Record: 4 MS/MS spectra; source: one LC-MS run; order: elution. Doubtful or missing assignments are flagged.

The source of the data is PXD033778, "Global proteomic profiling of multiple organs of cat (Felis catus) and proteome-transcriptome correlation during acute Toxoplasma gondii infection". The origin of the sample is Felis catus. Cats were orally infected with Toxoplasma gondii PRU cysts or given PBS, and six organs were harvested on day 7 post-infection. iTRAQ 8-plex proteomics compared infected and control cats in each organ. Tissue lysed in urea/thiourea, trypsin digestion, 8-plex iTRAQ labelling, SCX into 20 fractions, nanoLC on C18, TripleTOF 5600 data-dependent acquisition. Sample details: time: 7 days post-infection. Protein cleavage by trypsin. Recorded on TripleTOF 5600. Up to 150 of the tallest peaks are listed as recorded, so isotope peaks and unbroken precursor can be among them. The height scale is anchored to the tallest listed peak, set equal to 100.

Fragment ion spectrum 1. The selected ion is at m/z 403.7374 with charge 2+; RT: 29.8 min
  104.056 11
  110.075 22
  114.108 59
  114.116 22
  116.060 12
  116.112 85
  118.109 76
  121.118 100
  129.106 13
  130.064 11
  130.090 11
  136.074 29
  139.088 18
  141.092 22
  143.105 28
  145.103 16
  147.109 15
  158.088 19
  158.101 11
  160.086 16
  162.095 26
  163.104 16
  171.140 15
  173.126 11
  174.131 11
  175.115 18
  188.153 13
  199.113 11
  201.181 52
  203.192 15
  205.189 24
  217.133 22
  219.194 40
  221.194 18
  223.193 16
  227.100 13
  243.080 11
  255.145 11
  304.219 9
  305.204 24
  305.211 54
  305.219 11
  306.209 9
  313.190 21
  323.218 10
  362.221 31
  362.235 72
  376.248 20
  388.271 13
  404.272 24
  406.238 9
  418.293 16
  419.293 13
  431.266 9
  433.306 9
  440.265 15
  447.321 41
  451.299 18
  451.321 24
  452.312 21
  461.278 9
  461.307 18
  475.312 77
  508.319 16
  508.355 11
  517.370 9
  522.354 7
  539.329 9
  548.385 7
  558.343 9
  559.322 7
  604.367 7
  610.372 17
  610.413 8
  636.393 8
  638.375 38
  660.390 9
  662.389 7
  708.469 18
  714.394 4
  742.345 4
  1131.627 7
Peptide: no reliable match
Neutral mass: 805.460 Da

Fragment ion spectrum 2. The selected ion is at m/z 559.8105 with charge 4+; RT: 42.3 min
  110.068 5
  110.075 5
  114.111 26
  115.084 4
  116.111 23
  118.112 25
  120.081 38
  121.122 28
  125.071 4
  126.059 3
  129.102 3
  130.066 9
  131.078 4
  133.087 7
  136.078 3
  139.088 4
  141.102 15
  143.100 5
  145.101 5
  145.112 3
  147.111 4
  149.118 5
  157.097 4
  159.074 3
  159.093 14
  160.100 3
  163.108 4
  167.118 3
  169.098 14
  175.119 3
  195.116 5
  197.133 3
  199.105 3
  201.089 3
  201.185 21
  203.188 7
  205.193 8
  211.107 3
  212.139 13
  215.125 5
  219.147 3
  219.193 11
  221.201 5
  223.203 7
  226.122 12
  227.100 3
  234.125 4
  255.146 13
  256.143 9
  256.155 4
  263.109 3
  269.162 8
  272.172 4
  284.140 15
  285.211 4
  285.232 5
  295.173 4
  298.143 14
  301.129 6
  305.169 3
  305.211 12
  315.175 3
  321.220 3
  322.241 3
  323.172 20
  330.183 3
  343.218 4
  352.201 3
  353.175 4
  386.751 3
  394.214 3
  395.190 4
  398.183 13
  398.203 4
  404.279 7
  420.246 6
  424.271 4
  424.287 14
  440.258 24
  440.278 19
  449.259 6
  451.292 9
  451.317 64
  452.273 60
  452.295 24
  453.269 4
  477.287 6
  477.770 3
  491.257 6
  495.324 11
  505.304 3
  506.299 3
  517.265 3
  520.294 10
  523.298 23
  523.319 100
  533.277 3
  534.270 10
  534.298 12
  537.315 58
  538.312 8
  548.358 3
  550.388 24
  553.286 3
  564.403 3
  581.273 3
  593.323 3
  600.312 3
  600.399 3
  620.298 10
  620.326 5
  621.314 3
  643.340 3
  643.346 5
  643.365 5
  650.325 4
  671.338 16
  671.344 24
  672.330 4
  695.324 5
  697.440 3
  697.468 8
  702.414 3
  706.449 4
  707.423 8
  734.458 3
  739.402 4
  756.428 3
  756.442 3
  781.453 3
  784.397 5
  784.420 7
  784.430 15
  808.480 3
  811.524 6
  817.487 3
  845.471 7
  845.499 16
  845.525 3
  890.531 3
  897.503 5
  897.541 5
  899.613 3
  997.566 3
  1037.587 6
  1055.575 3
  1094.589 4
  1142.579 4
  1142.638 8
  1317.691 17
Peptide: [iTRAQ8plex]-FAPPQPAEPWNFVK[iTRAQ8plex], 70%; anything else, 30%
Neutral mass: 2235.213 Da
Peak labels: 451.317 (y1), 550.388 (y2), 697.468 (y3), 997.566 (y5), 452.273 (b1), 523.319 (b2), 845.471 (b5), 1142.638 (b8), 505.304 (b2-H2O), 424.287 (a1), 495.324 (a2), 817.487 (a5), 298.143 (PAE internal), 323.172 (PPQ internal), 395.190 (PAEP internal), 398.183 (PWN internal), 581.273 (PAEPW internal), 159.093 (imm(W)), 305.211 (whole tag), 114.111 (tag reporter), 116.111 (tag reporter), 118.112 (tag reporter), 121.122 (tag reporter)

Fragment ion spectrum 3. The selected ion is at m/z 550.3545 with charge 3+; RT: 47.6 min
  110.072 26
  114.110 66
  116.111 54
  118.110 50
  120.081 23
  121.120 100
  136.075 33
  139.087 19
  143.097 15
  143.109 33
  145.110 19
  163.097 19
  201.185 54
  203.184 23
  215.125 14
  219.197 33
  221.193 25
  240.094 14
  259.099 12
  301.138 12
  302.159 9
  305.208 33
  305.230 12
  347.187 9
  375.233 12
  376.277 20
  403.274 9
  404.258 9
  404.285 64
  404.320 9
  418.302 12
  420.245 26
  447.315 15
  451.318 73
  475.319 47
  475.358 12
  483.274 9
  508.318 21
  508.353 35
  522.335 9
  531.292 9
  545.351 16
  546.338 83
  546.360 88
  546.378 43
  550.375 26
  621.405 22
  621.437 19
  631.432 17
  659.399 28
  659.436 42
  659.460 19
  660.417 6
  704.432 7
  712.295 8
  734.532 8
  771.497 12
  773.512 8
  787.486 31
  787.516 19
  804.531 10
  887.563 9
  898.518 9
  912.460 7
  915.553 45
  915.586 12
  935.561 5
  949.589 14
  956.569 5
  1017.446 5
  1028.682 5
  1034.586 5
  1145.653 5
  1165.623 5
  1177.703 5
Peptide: [iTRAQ8plex]-VAAIQQILGK[iTRAQ8plex], 80%; anything else, 20%
Neutral mass: 1648.042 Da
Peak labels: 451.318 (y1), 404.285 (b1), 475.319 (b2), 546.360 (b3), 659.436 (b4), 787.486 (b5), 915.553 (b6), 898.518 (b6-NH3), 447.315 (a2), 887.563 (a6), 114.110 (tag reporter), 116.111 (tag reporter), 118.110 (tag reporter), 121.120 (tag reporter)

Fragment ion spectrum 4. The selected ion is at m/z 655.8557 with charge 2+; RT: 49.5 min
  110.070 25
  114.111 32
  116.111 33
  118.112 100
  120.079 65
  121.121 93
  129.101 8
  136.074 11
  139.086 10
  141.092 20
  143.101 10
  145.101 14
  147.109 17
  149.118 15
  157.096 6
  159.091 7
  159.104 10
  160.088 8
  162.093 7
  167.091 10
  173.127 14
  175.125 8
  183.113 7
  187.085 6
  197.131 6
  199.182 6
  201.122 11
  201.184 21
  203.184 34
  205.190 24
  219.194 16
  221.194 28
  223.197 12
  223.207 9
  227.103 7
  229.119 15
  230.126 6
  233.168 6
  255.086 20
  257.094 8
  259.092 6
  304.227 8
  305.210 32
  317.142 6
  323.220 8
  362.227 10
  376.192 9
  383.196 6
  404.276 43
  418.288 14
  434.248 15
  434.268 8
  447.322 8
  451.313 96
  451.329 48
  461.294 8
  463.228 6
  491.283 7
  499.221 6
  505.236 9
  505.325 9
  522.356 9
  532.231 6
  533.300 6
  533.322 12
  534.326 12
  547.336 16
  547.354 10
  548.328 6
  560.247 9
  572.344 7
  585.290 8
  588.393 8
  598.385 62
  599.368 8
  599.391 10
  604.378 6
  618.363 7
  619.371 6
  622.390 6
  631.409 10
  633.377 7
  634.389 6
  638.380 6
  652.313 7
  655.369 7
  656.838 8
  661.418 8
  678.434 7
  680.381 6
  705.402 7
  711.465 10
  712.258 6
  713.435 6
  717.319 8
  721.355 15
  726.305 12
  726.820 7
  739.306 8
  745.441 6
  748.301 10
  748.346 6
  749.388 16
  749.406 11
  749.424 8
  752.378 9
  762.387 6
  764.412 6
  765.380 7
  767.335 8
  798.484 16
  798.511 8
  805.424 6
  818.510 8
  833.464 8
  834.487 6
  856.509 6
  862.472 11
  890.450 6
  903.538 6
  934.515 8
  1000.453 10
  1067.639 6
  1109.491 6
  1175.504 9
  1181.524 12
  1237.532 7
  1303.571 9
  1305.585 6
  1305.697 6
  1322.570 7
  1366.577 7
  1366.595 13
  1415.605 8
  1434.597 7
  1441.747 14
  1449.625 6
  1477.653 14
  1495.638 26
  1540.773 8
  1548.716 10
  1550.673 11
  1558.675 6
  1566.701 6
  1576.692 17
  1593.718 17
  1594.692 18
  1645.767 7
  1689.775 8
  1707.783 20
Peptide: unassigned
Neutral mass: 1309.697 Da